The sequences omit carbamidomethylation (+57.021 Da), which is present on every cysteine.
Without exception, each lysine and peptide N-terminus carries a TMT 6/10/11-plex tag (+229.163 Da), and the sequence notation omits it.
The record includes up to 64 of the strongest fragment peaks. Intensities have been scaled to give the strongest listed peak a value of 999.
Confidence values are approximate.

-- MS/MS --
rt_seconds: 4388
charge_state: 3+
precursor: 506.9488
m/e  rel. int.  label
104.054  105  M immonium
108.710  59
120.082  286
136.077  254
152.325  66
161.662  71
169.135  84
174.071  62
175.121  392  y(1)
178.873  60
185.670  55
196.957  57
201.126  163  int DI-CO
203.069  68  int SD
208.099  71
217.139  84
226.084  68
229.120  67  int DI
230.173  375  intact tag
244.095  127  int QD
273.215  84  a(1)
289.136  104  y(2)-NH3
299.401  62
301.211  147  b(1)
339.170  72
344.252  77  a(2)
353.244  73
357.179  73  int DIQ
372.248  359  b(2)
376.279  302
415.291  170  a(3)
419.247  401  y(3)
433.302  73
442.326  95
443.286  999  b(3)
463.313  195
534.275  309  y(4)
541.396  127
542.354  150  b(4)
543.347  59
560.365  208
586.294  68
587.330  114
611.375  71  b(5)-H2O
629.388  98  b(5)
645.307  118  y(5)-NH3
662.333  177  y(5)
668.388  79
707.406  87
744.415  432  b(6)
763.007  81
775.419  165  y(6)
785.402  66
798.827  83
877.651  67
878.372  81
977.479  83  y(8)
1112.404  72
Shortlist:
* AAAVSDIQDLMR [firm, 99%]
Mods: only the fixed ones
Formula: C61[13C]4H112N17[15N]O21S
Precursor error: +11.2 ppm
Share of listed intensity explained: 61%
Backbone bonds with an ion: 10 of 11
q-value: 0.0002
Observed mass: 1517.825 Da
Order not fixed by the main ion series: L10-M11

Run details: Experimental condition: organism: Mus musculus; material: skin; treatment: vehicle (propylene glycol, ethanol, water); time: 1 week; fraction: 4. For digestion, trypsin was used. The instrument in this experiment was Q Exactive; ions were fragmented by HCD.